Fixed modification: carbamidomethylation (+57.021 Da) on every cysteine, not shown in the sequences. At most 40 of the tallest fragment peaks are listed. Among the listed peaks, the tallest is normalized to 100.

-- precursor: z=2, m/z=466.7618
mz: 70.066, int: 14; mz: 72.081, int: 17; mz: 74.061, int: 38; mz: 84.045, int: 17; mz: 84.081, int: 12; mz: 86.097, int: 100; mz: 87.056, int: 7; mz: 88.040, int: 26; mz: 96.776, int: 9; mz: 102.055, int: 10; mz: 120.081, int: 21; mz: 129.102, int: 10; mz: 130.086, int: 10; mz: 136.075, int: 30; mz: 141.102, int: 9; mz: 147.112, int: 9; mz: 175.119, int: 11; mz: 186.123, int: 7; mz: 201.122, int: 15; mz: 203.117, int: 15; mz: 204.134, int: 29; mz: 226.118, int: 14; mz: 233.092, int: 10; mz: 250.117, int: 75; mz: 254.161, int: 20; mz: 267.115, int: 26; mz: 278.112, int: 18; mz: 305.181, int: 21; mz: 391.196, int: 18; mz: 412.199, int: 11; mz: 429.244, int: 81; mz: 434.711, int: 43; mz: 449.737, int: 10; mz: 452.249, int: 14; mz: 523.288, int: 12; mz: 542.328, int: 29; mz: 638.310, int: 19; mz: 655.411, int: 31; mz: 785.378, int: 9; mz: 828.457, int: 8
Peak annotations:
- 147.112: y1+ +K
- 204.134: y2+ +G
- 429.244: y4+ +PQ
- 542.328: y5+ +L
- 655.411: y6+ +L
- 278.112: b2+ +NY
- 391.196: b3+ +L
- 129.102: y1-H2O+
- 130.086: y1-NH3+
- 186.123: y2-H2O+
- 87.056: a1+
- 250.117: a2+
- 226.118: internal PQ
- 70.066: imm. P
- 84.045: imm. Q-NH3
- 84.081: imm. K-NH3
- 86.097: imm. L/I
- 136.075: imm. Y
Best candidate: NYLLPQGK
P(correct): 99%
PTMs: none
Elemental formula: C43H69N11O12
Calculated monoisotopic mass: 931.5127 Da
Intensity explained: 58%
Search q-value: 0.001

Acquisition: For digestion, trypsin was used. Spectra were recorded on Q Exactive using HCD fragmentation.